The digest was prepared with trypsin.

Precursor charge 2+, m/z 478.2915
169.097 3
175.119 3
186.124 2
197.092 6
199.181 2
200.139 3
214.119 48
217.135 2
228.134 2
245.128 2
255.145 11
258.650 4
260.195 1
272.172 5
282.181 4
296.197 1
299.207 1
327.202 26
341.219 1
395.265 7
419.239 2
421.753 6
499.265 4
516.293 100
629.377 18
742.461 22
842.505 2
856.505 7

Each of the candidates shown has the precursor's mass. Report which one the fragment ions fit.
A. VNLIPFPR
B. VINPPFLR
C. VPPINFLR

A: VNLIPFPR. Number of matched b and y ions: 10 for A, 4 for B and 2 for C.

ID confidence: 99%
Fragment assignments: 175.119 y1 | 186.124 a2 | 197.092 b2-NH3 | 200.139 NL-CO internal | 214.119 b2 | 217.135 PF-CO internal | 228.134 NL internal | 245.128 PF internal | 255.145 y2-NH3 | 258.650 y4^2 | 272.172 y2 | 299.207 a3 | 327.202 b3 | 341.219 NLI internal | 419.239 y3 | 499.265 y4-NH3 | 516.293 y4 | 629.377 y5 | 742.461 y6 | 856.505 y7